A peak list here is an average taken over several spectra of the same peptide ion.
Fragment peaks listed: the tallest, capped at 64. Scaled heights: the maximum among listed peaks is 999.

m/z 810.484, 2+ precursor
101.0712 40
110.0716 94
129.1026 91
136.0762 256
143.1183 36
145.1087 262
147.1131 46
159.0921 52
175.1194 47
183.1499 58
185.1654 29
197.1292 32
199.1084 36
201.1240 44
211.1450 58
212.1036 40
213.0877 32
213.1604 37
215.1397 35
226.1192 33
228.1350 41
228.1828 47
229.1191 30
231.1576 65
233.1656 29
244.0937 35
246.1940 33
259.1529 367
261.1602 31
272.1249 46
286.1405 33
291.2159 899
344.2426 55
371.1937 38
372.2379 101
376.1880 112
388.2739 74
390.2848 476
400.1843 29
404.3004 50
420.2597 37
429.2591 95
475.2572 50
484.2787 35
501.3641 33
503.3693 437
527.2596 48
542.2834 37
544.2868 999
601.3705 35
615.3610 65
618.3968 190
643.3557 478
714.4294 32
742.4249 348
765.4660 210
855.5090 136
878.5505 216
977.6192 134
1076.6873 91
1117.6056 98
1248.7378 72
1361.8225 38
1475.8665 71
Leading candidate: (+144.10)-NLGDVVLFDIVK(+144.10)
Conf.: 99%
Formula: C70[13C]6H126N16[15N]2O20
Calculated monoisotopic mass: 1618.9538 Da
Matched intensity: 81%
Bonds covered: 11 of 11
Stretches of unproven order: none
Explained peaks:
544.2868 → b4
291.2159 → y1
643.3557 → b5
390.2848 → y2
503.3693 → y3
259.1529 → b1
742.4249 → b6
145.1087 → tag ion
878.5505 → y6
765.4660 → y5
618.3968 → y4
855.5090 → b7
977.6192 → y7
376.1880 → int. LFD
372.2379 → b2
1117.6056 → b9
429.2591 → b3
1076.6873 → y8
1248.7378 → y10
231.1576 → a1
615.3610 → a5
344.2426 → a2
475.2572 → int. VLFD
527.2596 → b4-NH3
272.1249 → int. GDV
201.1240 → int. DI-CO
1361.8225 → y11
371.1937 → int. GDVV
213.1604 → int. VL
601.3705 → y4-NH3
286.1405 → int. LGD
714.4294 → a6
261.1602 → int. LF
229.1191 → int. DI
233.1656 → int. LF-CO
185.1654 → int. VL-CO

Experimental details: This sample is of Plasmodium falciparum origin. Fragmentation: HCD.